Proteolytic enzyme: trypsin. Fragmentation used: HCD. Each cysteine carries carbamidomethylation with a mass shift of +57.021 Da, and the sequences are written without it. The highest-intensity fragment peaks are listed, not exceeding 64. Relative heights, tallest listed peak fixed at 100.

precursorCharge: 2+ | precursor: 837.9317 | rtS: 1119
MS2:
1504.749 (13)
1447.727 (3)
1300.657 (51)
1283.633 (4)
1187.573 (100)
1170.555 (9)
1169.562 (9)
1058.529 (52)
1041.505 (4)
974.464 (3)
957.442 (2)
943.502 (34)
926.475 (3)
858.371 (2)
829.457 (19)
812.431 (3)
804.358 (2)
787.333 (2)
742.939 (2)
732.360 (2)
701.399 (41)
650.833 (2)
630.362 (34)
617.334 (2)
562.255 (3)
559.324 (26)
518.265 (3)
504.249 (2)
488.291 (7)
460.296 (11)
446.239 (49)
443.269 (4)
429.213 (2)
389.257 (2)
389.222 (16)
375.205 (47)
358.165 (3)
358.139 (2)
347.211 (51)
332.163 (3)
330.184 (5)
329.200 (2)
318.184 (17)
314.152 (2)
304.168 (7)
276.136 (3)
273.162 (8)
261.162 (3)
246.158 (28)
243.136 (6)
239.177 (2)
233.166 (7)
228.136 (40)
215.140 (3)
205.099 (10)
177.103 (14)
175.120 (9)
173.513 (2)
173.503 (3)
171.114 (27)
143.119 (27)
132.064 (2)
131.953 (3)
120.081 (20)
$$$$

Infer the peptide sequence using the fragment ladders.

The uncharged mass of the precursor at m/z 837.9317 (2+) is 1673.849 Da.

y ladder (C-terminus first), start = water + proton (19.018):
y1 175.120: +156.102 = R
y2 246.158: +71.038 = A
y4 446.239: +200.081 = a gap that may be A + E (this step gives no order)
y5 559.324: +113.085 = L/I
y6 630.362: +71.038 = A
y7 701.399: +71.037 = A
y8 829.457: +128.058 = Q
y9 943.502: +114.045 = N
y10 1058.529: +115.027 = D
y11 1187.573: +129.044 = E
y13 1447.727: +260.154 = a gap that may be F + L/I (this step gives no order)
y14 1504.749: +57.022 = G
Interval from the last y ion to the full peptide (MH+): 170.11 = a gap that may be A + V, or G + L/I (this step gives no order)

Series: b; read from: N-terminus; start: a proton (1.007):
b2 171.114: +170.107 = a gap that may be A + V, or G + L/I (this step gives no order)
b3 228.136: +57.022 = G
b4 375.205: +147.069 = F
b5 488.291: +113.086 = L/I
b6 617.334: +129.043 = E
b7 732.360: +115.026 = D
b9 974.464: +242.104 = a gap that may be N + Q (this step gives no order)
b(n) 1300.657: +326.193 = a stretch that the mass alone does not identify
Interval from the last b ion to the full peptide (MH+ less H2O): 356.19 = a stretch that the mass alone does not identify

Across the two ladders, b 1300.657 to the complement of y 446.239: 71.03 = A
Across the two ladders, b 1300.657 to the complement of y 246.158: 129.05 = E

Putting the steps together: {170.107}GFLEDNQAALAEAR. This is not a full sequence. Read L as L or I.

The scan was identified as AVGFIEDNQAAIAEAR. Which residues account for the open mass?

170.107 Da is AV, whose residues add up to 170.106.
Its calculated mass is 1673.837 Da, and the precursor gives 1673.849.

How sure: very high, 99%
Peak annotations: 120.081 = immonium F; 143.119 = a2; 171.114 = b2; 175.120 = y1; 177.103 = int GF-CO; 205.099 = int GF; 215.140 = int IE-CO; 228.136 = b3; 233.166 = int FI-CO; 243.136 = int IE; 246.158 = y2; 261.162 = int FI; 304.168 = int VGF; 318.184 = int GFI; 347.211 = a4; 358.139 = int DNQ; 358.165 = int IED; 375.205 = b4; 429.213 = y4-NH3; 446.239 = y4; 460.296 = a5; 488.291 = b5; 559.324 = y5; 617.334 = b6; 630.362 = y6; 650.833 = y12^2; 701.399 = y7; 732.360 = b7; 812.431 = y8-NH3; 829.457 = y8; 926.475 = y9-NH3; 943.502 = y9; 957.442 = b9-NH3; 974.464 = b9; 1041.505 = y10-NH3; 1058.529 = y10; 1169.562 = y11-H2O; 1170.555 = y11-NH3; 1187.573 = y11; 1283.633 = b13-NH3; 1300.657 = b13; 1447.727 = y13; 1504.749 = y14